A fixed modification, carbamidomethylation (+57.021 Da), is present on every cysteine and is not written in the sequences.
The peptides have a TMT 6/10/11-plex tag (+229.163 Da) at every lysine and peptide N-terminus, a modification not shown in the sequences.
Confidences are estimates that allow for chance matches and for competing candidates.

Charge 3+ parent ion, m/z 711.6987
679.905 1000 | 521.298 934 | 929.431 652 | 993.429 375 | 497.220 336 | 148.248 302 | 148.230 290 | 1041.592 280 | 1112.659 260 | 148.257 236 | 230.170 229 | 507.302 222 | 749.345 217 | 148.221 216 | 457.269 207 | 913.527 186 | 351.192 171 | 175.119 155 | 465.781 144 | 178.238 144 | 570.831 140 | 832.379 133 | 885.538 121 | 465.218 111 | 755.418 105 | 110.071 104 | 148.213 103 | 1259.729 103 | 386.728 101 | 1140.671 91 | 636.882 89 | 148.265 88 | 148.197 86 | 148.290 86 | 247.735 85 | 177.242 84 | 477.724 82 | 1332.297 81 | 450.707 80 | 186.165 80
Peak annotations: 175.119 (y1) | 230.170 (tag ion) | 351.192 (b4++) | 457.269 (b6++) | 465.218 (y9-CH4SO++) | 497.220 (y9++) | 521.298 (b7++) | 570.831 (b8++) | 749.345 (y7) | 832.379 (y8-CH4SO) | 885.538 (a6) | 913.527 (b6) | 929.431 (y9-CH4SO) | 993.429 (y9) | 1041.592 (b7)
Candidate: RGEEVLQVPM[Oxidation]SSTSPDR
Confidence: probable, 90%
Modified residues: oxidation on M10
Chemical formula: C85[13C]4H150N25[15N]O32S
Monoisotopic mass: 2132.0735 Da
Mass error: +0.4 ppm
Share of listed intensity explained: 50%
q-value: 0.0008
Species: Felis catus
Precursor neutral mass: 2132.074 Da
Residues whose order the peaks leave open: R1-E4, V5-L6, P9-M10, S11-D16

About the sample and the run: The sample was obtained from Felis catus. The sample: material: kidney medulla. Peptides were produced with trypsin as the protease. The measurements were made on Orbitrap Fusion Lumos.